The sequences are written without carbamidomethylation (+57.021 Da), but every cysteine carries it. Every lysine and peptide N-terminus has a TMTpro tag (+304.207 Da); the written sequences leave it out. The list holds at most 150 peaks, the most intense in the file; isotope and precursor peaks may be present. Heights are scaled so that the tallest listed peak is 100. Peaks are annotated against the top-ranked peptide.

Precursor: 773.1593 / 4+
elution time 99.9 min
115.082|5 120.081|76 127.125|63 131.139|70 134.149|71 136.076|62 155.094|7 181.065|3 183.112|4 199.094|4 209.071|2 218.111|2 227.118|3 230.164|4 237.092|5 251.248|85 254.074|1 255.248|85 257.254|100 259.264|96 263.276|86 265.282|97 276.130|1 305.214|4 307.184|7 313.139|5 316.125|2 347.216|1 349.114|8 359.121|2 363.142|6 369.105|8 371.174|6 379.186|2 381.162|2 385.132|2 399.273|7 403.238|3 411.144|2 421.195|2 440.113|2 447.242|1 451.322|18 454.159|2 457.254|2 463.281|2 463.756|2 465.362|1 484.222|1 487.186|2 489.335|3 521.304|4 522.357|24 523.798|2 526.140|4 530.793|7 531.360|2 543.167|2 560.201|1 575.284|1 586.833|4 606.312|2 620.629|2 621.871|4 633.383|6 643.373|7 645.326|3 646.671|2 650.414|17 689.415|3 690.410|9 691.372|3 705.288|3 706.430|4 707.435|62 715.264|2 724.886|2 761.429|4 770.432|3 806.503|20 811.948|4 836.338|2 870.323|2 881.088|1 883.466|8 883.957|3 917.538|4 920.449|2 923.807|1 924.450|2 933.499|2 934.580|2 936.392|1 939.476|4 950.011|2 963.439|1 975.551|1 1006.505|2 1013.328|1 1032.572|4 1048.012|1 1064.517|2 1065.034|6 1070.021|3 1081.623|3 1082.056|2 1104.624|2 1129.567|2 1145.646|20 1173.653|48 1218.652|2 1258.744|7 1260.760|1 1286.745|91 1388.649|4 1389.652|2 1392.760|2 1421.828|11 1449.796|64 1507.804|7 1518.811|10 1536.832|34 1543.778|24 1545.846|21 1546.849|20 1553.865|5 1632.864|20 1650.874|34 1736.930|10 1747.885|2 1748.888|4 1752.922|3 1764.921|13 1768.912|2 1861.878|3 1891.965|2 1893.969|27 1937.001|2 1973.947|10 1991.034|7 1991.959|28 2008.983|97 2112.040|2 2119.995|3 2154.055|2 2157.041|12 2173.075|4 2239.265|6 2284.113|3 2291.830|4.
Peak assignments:
  120.08 imm F
  127.13 reporter ion
  131.14 reporter ion
  134.15 reporter ion
  136.08 imm Y
  305.21 tag ion
  316.13 internal SNN
  359.12 internal NED
  451.32 y1
  522.36 y2
  530.79 b7^2+
  633.38 y3-NH3
  650.41 y3
  690.41 y4-NH3
  707.44 y4
  806.50 y5
  917.54 y6-NH3
  1070.02 b16-NH3^2+
  1081.62 y7
  1173.65 b8
  1258.74 a9
  1286.75 b9
  1449.80 b10
  1518.81 b11-H2O
  1536.83 b11
  1632.86 b12-H2O
  1650.87 b12
  1736.93 a13
  1747.89 b13-NH3
  1764.92 b13
  1893.97 b14
  1991.96 b15-NH3
  2008.98 b15
  2284.11 b17
Putative peptide: TSRPENAIIYSNNEDFQVGQAK (near certain)
PTMs: only the fixed ones
Monoisotopic mass: 3088.6075 Da
Precursor mass error: +0.2 ppm
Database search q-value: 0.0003
Protein match: Transketolase (Tkt, G3GUU5)
Protein positions: 472-493
Taxon: Cricetulus griseus
Observed mass: 3088.608 Da
Residues whose order the peaks leave open: T1-A7, F16-Q17

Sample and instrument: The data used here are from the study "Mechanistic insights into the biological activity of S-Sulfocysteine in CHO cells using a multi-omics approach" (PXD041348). In terms of species, the sample is from Cricetulus griseus. Sample details: run type: fraction series; strain: CHO-K1 GS; material: cells; extract: tryptic peptides, high pH reversed-phase fraction; fraction: fraction 2. Proteins were cut into peptides with trypsin. Instrument for these spectra: timsTOF Pro.